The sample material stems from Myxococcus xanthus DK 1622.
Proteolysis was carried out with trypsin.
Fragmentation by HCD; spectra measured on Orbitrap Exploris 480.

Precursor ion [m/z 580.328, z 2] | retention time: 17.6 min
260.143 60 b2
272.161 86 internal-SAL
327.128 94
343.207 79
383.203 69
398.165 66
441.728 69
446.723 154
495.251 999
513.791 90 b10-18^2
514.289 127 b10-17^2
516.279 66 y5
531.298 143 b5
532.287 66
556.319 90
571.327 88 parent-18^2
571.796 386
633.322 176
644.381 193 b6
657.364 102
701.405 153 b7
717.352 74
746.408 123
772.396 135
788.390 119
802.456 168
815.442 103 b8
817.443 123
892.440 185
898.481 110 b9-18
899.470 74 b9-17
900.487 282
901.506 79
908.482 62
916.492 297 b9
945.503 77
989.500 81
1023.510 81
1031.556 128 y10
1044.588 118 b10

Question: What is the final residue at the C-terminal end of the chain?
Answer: Residue: proline (P).

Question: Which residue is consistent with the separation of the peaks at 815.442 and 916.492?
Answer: Subtraction gives 101.050, which matches the residue mass of threonine (T) (101.048).

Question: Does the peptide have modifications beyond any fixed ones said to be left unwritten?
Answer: No reportable modification.

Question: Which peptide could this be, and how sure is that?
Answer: KMSALLGNTKP (near certain, 99%)

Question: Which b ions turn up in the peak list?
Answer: b2, b5, b6, b7, b8, b9 and b10.